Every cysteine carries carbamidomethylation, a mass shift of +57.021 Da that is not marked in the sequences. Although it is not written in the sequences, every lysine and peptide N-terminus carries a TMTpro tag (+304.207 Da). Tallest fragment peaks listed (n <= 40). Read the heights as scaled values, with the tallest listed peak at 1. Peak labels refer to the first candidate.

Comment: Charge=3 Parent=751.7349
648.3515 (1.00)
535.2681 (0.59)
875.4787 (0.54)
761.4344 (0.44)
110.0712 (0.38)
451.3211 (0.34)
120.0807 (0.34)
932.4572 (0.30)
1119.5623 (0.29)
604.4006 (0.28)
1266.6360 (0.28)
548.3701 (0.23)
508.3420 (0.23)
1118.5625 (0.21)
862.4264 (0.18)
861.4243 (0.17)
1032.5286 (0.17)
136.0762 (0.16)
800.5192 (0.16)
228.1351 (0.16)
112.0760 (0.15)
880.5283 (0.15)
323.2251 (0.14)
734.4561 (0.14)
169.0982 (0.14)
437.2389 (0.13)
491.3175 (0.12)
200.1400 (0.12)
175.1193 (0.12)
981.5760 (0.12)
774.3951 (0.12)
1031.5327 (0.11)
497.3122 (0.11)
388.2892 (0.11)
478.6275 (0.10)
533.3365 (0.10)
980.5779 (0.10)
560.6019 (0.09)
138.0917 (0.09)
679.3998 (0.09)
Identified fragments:
y1 175.12
y6 774.40
y7 861.42
y8 932.46
y9 1031.53
y10 1118.56
b2 535.27
b3 648.35
b4 761.43
b5 875.48
int(IN-CO) 200.14
int(IN) 228.14
H immonium 110.07
F immonium 120.08
Y immonium 136.08
y7 iso1 862.43
y10 iso1 1119.56
Match: DDIINIFSVASGHLYER [0.99]
Molecular formula: C95[13C]7H158N24[15N]2O31 | Precursor error: +3.0 ppm | Matched intensity: 59% | Taxon: Homo sapiens | Residues whose order the peaks leave open: D1-D2, I6-F7, G12-E16

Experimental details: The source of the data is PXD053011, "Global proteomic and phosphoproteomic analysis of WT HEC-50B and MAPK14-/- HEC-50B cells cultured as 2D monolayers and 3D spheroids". The sample under study is from Homo sapiens. Digest: trypsin. Run on Orbitrap Exploris 480, fragmented with HCD.